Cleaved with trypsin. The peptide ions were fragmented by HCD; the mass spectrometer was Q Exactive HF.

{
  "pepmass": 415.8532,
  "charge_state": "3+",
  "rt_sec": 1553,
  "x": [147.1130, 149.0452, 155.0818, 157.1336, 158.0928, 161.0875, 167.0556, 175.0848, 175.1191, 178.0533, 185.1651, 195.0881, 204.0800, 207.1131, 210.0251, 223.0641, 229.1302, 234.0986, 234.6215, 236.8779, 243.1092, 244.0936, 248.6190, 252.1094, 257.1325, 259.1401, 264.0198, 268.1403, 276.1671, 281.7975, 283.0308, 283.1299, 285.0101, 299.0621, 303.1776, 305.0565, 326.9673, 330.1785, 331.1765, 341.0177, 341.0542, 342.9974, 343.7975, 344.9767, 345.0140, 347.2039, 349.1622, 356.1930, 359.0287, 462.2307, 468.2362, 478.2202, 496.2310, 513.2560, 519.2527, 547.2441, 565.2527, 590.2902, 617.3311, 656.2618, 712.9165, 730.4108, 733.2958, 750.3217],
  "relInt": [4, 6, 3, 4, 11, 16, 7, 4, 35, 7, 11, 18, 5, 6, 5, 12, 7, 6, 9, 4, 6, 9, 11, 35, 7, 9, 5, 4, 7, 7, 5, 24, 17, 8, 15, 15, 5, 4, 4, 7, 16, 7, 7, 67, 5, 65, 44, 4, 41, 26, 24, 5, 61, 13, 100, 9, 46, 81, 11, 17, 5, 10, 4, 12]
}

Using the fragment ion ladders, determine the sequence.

The precursor ion at m/z 415.8532 carries charge 3+, so its neutral mass is 1244.538 Da.

From a start of water plus a proton (19.018), the y ions read from the C-terminal end:
y1 175.1191: +156.1013 = R
y2 276.1671: +101.0480 = T
y3 347.2039: +71.0368 = A
y4 462.2307: +115.0268 = D
y5 519.2527: +57.0220 = G
y6 590.2902: +71.0375 = A
y7 750.3217: +160.0315 = C(+57.02)
MH+ - last y ion: 495.22 = a stretch of undetermined residues

b ladder (N-terminus first), start = proton (1.007):
b2 195.0881: +194.0808 = a gap that could be G + H
b3 252.1094: +57.0213 = G
b4 349.1622: +97.0528 = P
b5 496.2310: +147.0688 = F
b6 656.2618: +160.0308 = C(+57.02)

These singly charged ions give only part of the sequence: [194.0808 Da]GPFC[+57.0215]AGDATR.

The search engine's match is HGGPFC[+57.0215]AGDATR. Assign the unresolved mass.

HG accounts for the 194.0808 gap (calc. 194.080).
Peptide mass: 1244.536 Da (calculated).

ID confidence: 0.99
Peak assignments: y1 (175.1191); y2 (276.1671); y3 (347.2039); y4 (462.2307); y5 (519.2527); y6 (590.2902); y7 (750.3217); b2 (195.0881); b3 (252.1094); b4 (349.1622); b4^2 (175.0848); b5 (496.2310); b5^2 (248.6190); b6 (656.2618); y1-NH3 (158.0928); y2-NH3 (259.1401); y3-NH3 (330.1785); y7-NH3 (733.2958); b3-H2O (234.0986); b5-H2O (478.2202); a5 (468.2362); int. GP (155.0818); int. AGD (244.0936)